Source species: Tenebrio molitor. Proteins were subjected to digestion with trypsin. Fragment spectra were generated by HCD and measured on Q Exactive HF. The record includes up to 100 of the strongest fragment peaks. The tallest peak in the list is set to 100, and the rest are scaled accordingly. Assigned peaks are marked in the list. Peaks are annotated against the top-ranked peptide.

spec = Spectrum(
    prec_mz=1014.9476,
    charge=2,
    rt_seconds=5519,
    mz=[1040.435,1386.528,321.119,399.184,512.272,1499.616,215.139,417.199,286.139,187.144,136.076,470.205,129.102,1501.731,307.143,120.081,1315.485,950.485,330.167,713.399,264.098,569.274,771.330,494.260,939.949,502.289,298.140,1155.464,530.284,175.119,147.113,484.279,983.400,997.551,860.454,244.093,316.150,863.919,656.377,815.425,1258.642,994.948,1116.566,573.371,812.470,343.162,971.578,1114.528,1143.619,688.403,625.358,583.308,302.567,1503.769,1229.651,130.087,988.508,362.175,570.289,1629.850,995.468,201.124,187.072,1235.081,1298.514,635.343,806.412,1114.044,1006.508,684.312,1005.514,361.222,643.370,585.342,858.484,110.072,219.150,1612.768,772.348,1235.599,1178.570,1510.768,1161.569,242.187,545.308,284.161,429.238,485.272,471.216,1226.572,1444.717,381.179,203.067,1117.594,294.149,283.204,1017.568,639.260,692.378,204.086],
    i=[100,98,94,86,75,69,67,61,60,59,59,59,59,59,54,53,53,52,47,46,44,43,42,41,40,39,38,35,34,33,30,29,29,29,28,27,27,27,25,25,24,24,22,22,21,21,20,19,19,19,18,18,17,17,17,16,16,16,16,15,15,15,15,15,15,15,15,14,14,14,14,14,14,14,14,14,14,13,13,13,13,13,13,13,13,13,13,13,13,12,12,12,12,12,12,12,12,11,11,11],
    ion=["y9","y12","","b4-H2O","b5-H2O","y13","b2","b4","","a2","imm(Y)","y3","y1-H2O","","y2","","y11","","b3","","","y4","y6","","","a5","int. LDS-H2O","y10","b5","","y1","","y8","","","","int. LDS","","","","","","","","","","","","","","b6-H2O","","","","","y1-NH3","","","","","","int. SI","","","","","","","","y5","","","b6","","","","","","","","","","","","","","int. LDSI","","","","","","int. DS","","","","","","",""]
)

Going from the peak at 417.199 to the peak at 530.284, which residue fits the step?
The peaks are 113.085 apart, matching leucine or isoleucine (L/I) with residue mass 113.084.

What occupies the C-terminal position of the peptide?
The residue is lysine (K).

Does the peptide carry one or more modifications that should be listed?
Yes. Reportable: carbamidomethylation on C8 and carbamidomethylation on C17.

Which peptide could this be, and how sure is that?
TLDSIIAC(+57.02)DGPDSDVYC(+57.02)K (firm)
Likely also present: GEVIKGWDEGVAQLSVGQR (2+, m/z 1014.53): y1 175.119, b2 187.072, b3 286.139, y8 858.484, y11 1143.619, y12 1258.642, y13 1444.717, y14 1501.731